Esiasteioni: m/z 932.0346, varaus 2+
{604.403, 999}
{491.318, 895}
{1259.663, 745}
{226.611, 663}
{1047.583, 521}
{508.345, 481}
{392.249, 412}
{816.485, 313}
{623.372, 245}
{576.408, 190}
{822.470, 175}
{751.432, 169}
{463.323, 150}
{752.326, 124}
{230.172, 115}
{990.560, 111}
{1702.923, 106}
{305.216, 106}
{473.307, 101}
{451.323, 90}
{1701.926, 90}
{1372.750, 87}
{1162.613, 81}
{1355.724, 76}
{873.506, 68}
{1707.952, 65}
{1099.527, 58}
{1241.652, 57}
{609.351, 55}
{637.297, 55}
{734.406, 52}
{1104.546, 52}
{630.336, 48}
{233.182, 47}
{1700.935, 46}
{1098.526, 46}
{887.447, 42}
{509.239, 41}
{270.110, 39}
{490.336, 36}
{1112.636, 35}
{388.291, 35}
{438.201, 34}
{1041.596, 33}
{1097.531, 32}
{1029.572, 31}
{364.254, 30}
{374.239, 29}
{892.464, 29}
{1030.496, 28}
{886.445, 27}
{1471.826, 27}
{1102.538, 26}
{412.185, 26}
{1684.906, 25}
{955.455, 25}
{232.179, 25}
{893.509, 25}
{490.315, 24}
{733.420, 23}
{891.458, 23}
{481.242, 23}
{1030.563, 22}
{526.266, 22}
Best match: (tmtpro)-SVIPDGPAAQDGK(tmtpro)
Match confidence: very strong
Modified residues: a TMTpro tag on the N-terminus and a TMTpro tag on K13 | Chemical formula: C69[13C]14H137N17[15N]4O26 | Precursor mass error: +8.1 ppm | Share of listed intensity explained: 77% | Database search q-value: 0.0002 | Precursor neutral mass: 1862.055 Da | Order not shown by the fragments: none
Ions assigned: 270.110 (int PDG), 305.216 (whole tag), 364.254 (a1), 392.249 (b1), 438.201 (int PDGPA), 451.323 (y1), 463.323 (a2), 473.307 (b2-H2O), 490.336 (y2-H2O), 491.318 (b2), 508.345 (y2), 509.239 (int PDGPAA), 576.408 (a3), 604.403 (b3), 623.372 (y3), 630.336 (y10 2+), 733.420 (y4-H2O), 734.406 (y4-NH3), 751.432 (y4), 816.485 (b5), 822.470 (y5), 873.506 (b6), 893.509 (y6), 990.560 (y7), 1029.572 (y8-H2O), 1030.563 (y8-NH3), 1041.596 (b8), 1047.583 (y8), 1112.636 (b9), 1162.613 (y9), 1241.652 (y10-H2O), 1259.663 (y10), 1355.724 (b11), 1372.750 (y11), 1471.826 (y12)

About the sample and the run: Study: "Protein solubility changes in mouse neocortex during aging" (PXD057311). Source organism: Mus musculus. Neocortex tissue fractions run on short gels, in-gel trypsin digestion, TMT 18-plex labelling, pooling, basic pH reverse phase fractionation, nano C18 LC-MS/MS (90 min gradient) in data-dependent HCD mode on an Orbitrap. The sample: run type: fraction series; material: neocortex; fraction: basic pH fraction 64. Enzyme used for proteolysis: trypsin. Acquisition: HCD on Orbitrap Exploris 480.